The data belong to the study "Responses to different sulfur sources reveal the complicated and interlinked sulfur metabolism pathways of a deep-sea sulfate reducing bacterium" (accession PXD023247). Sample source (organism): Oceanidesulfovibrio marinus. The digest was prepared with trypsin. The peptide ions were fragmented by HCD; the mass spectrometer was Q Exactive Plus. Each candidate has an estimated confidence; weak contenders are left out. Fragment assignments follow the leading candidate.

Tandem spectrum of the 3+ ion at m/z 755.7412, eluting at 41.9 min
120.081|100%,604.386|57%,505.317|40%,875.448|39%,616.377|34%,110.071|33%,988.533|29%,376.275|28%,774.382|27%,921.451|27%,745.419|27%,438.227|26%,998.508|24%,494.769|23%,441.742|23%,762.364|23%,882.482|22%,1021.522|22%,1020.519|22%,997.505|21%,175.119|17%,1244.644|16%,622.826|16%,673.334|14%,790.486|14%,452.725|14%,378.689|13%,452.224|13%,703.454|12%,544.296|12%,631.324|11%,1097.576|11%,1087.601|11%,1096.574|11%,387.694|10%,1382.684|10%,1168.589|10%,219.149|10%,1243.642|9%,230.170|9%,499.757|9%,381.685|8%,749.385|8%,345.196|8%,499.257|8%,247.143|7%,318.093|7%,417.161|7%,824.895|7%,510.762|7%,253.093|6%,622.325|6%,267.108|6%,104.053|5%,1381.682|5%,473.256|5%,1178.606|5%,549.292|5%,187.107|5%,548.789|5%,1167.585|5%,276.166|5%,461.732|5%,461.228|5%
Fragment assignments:
ion	m/z
y3	604.386
y2	505.317
b6	875.448
b7	988.533
y1	376.275
b5	762.364
y5	790.486
y4	703.454
b4	631.324
b8	1087.601
tag ion	230.170
int(SDD)	318.093
int(VSDD)	417.161
immonium M	104.053
y9	1178.606
Match: [TMT6plex]-EGSQMLIVSDDASVVEK[TMT6plex]
How sure: confident
Modified residues: a TMT 6/10/11-plex tag on the N-terminus and a TMT 6/10/11-plex tag on K17
Formula: C91[13C]8H167N21[15N]2O34S
Precursor mass error: +1.9 ppm
Share of listed intensity explained: 29%
Bond coverage: 10 of 16
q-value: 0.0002
Protein: inorganic diphosphatase (DQK91_20870, A0A6M4XCM7)
Location: 257-273
Protein's organism: Oceanidesulfovibrio marinus
Observed mass: 2264.202 Da
Order not shown by the fragments: E1-Q4, S9-A12